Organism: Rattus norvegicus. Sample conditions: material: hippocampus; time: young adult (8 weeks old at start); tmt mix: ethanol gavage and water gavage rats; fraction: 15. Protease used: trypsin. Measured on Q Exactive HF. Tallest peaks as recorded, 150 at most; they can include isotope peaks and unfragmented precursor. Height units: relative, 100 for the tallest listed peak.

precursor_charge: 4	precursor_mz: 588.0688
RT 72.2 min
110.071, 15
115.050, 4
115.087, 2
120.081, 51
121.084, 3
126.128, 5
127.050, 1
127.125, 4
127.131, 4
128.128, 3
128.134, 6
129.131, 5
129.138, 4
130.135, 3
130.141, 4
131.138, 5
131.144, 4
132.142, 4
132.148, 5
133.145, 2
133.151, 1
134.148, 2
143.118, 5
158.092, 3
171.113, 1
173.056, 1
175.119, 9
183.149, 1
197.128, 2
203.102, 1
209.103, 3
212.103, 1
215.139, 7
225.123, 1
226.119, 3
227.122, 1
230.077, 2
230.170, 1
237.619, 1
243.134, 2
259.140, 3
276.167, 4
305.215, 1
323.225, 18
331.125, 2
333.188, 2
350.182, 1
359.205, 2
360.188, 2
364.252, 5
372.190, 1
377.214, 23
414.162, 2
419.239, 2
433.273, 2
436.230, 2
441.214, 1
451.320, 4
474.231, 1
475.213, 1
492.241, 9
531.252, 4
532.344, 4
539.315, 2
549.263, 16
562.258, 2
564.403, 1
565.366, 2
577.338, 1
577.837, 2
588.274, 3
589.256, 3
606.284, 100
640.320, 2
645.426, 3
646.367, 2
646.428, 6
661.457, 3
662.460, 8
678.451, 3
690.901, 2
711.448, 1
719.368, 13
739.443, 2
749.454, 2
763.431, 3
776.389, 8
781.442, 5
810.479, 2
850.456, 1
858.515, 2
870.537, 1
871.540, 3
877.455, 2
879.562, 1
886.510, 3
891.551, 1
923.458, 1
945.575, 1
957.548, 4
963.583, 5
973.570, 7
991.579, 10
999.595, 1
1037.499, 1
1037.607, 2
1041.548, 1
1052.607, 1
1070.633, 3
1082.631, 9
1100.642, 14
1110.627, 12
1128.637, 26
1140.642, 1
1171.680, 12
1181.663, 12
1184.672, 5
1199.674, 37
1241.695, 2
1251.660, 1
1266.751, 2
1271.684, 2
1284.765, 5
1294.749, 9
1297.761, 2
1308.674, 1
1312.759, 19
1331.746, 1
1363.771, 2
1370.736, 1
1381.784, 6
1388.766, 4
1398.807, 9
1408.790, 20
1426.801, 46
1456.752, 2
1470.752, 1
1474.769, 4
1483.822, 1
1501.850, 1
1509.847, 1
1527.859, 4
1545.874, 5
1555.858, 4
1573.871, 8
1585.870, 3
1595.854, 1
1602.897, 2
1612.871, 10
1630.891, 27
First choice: [+304.2071]-ELFSPLHALNFGIGGDTTR
Confidence in the match: high
PTMs: a TMTpro tag on the N-terminus; Formula: C100[13C]7H166N26[15N]2O31; Share of listed intensity explained: 77%; Cleavages seen: 14 of 18; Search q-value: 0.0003; Species: Rattus norvegicus
Matched peaks:
* 606.28 = y6
* 120.08 = imm(F)
* 1426.80 = b10
* 1199.67 = b8
* 1630.89 = b12
* 1128.64 = b7
* 377.21 = y3
* 1408.79 = b10-H2O
* 1312.76 = b9
* 549.26 = y5
* 110.07 = imm(H)
* 1100.64 = a7
* 719.37 = y7
* 1110.63 = b7-H2O
* 1181.66 = b8-H2O
* 1171.68 = a8
* 1612.87 = b12-H2O
* 991.58 = b6
* 1398.81 = a10
* 492.24 = y4
* 175.12 = y1
* 1294.75 = b9-H2O
* 776.39 = y8
* 1573.87 = b11
* 973.57 = b6-H2O
* 128.13 = tag reporter
* 1284.77 = a9
* 1545.87 = a11
* 143.12 = int(GI-CO)
* 131.14 = tag reporter
* 132.15 = tag reporter
* 129.13 = tag reporter
* 963.58 = a6
* 781.44 = b4
* 126.13 = tag reporter
* 276.17 = y2
* 127.13 = tag reporter
* 127.13 = tag reporter
* 129.14 = tag reporter
* 115.05 = int(GG)
* 132.14 = tag reporter
* 130.14 = tag reporter
* 131.14 = tag reporter
* 1555.86 = b11-H2O
* 531.25 = y5-H2O
* 259.14 = y2-NH3
* 763.43 = b4-H2O
* 121.08 = imm(F) isotope
* 130.14 = tag reporter
* 158.09 = y1-NH3
* 128.13 = tag reporter
* 209.10 = int(HA)
* 1602.90 = a12
* 230.08 = int(GGD)
* 419.24 = int(PLHA)
* 134.15 = tag reporter
* 133.15 = tag reporter
* 360.19 = y7²⁺
* 331.13 = int(GGDT)
* 436.23 = int(HALN)
* 646.37 = int(PLHALN)
* 359.21 = y3-H2O
* 171.11 = int(GI)
* 474.23 = y4-H2O
* 133.15 = tag reporter
* 203.10 = int(TT)
* 1037.50 = y10
* 237.62 = y4-H2O²⁺
* 173.06 = int(GD)
* 475.21 = y4-NH3
* 305.22 = cleaved tag
* 923.46 = y9